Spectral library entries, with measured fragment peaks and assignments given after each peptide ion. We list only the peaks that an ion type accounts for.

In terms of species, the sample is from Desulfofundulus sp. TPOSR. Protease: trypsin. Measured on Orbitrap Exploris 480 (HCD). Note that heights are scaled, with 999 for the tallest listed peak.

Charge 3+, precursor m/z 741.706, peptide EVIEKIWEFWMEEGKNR
102.0557 205 a1
104.0536 182 imm(M)
120.0814 455 imm(F)
159.0923 999 imm(W)
175.1197 217 y1
186.1247 167 internal-GK
201.1243 938 a2
229.1201 287 b2
240.1358 248 internal-EK-H2O
258.1462 123 internal-EK
371.2314 155 internal-IEK
432.2081 205 y7^2+
474.2805 400 y4
484.3173 119 internal-IEKI
525.2469 136 y8^2+
598.7818 122 y9^2+
603.3263 470 y5
663.3055 147 y10^2+
694.4186 119 b6-H2O
732.3643 910 y6
735.7023 217 precursor-H2O^3+
736.0356 362 precursor-NH3^3+
756.3491 141 y11^2+
812.8921 194 y12^2+
863.4052 865 y7
898.4974 142 b7
941.4543 246 y14^2+
997.9882 279 y15^2+
1009.5324 115 b8-H2O
1027.5488 188 b8
1049.4900 382 y8
1174.6344 112 b9
1196.5596 226 y9
1511.6870 173 y11
Posterior probability: 99%

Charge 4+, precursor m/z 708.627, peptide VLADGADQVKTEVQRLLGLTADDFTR
120.0816 83 imm(F)
157.1355 42 internal-LA-CO
185.1310 54 internal-LA
185.1654 481 a2
213.1605 226 b2
244.0957 36 internal-DQ
284.1997 39 b3
315.1328 37 internal-ADQ
423.2389 82 y3
538.2682 52 y4
724.3232 32 y6
802.9398 69 y14^2+
811.7709 180 y22^3+
850.1110 223 y23^3+
867.4777 32 y15^2+
873.7886 999 y24^3+
911.4800 209 y25^3+
917.9885 109 y16^2+
938.5192 59 b18-H2O^2+
982.0388 147 y17^2+
995.4841 62 y9
1031.5741 60 y18^2+
Posterior probability: 90%

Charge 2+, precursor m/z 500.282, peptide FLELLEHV
110.0717 149 imm(H)
120.0812 999 imm(F)
215.1396 38 internal-LE-CO
233.1657 775 a2
243.1356 78 internal-LE
249.1011 29 internal-EH-H2O
255.1464 491 y2
261.1606 263 b2
267.1100 67 internal-EH
356.2204 46 internal-LEL
366.1798 85 y3-H2O
384.1911 169 y3
390.2055 49 b3
493.2773 41 internal-LLEH
497.2743 113 y4
610.3563 216 y5
721.3918 221 y6-H2O
739.4001 510 y6
852.4837 135 y7
Posterior probability: 99%

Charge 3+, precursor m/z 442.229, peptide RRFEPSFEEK
102.0554 603 imm(E)
120.0812 244 imm(F)
129.1028 428 y1-H2O
130.0867 298 y1-NH3
147.1134 290 y1
258.1456 213 y2-H2O
276.1564 137 y2
295.1654 184 b4^2+
387.2066 155 b6^2+
436.2271 108 precursor-H2O^3+
460.7419 267 b7^2+
525.2640 999 b8^2+
589.7858 411 b9^2+
736.3489 106 y6
Posterior probability: 98%